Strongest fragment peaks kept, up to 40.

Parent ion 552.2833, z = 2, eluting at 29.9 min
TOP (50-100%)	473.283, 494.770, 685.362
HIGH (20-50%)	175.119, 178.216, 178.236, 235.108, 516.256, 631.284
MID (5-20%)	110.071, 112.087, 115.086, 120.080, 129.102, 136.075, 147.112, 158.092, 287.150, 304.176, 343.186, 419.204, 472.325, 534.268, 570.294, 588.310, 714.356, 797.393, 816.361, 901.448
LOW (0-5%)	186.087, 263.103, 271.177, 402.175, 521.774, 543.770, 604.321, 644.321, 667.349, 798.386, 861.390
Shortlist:
* DFRPDGQLR	almost certain, 99%
Explained intensity: 69%
Cleavages seen: 7 of 8
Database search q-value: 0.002
Measured neutral mass: 1102.552 Da
Marked peaks: 175.119 y1, 473.283 y4, 588.310 y5, 685.362 y6, 343.186 y6++, 494.770 y8++, 263.103 b2, 419.204 b3, 516.256 b4, 631.284 b5, 816.361 b7, 158.092 y1-NH3, 271.177 y2-NH3, 570.294 y5-H2O, 667.349 y6-H2O, 402.175 b3-NH3, 235.108 a2, 543.770 p-NH3++, 186.087 int(GQ), 304.176 int(FR), 112.087 imm. R-NH3, 120.080 imm. F

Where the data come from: The sample was sourced from Arabidopsis thaliana. Sample conditions: strain: Col-0; method: IP-MS, 140 min gradient, Orbitrap. The proteins underwent trypsin digestion. Fragmented using HCD.